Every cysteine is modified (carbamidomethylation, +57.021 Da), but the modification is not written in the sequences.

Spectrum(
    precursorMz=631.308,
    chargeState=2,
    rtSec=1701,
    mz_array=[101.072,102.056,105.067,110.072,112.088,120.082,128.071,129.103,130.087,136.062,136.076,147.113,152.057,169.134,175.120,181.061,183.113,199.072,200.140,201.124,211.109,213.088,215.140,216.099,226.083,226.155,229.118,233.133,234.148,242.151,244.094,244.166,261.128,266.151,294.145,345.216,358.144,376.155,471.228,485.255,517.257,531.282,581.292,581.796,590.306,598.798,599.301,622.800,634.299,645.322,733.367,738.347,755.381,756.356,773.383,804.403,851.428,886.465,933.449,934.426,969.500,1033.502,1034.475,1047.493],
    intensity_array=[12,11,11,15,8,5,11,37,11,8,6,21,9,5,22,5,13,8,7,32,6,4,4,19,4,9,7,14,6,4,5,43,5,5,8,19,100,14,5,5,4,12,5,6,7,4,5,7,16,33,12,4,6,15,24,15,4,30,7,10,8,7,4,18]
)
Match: EVM[Oxidation]LQNGETPK
Conf.: confident, 99%
Also possible: nothing close
Explained intensity: 62%
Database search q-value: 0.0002
From protein: Chromodomain-helicase-DNA-binding protein 4 (CHD4, Q14839)
Residues whose order the peaks leave open: E1-V2, G7-E8
Peak identities: 101.072 [imm Q] | 102.056 [a1+] | 129.103 [y1-H2O+] | 130.087 [y1-NH3+] | 147.113 [y1+] | 201.124 [a2+] | 211.109 [b2-H2O+] | 226.155 [y2-H2O+] | 229.118 [b2+] | 233.133 [internal-M[Oxidation]L-CO] | 242.151 [internal-LQ] | 244.166 [y2+] | 261.128 [internal-M[Oxidation]L] | 345.216 [y3+] | 358.144 [b3-H2O+] | 376.155 [b3+] | 471.228 [b4-H2O+] | 485.255 [y9-CH4SO++] | 517.257 [y9++] | 531.282 [y5+] | 622.800 [precursor-NH3++] | 645.322 [y6+] | 756.356 [y7-NH3+] | 773.383 [y7+] | 886.465 [y8+] | 969.500 [y9-CH4SO+] | 1033.502 [y9+]
Likely also present: SQNEAVCEGLR [z=2] - 175.120 [y1+] | 216.099 [b2+] | 634.299 [y5+] | 733.367 [y6+] | 804.403 [y7+] | 933.449 [y8+] | 1047.493 [y9+]

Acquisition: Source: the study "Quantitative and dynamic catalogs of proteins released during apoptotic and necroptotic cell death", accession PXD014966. Origin (species): Homo sapiens. Recorded for this sample: time: 7 h; method: label-free. The protease used was trypsin. Ion dissociation was performed by HCD.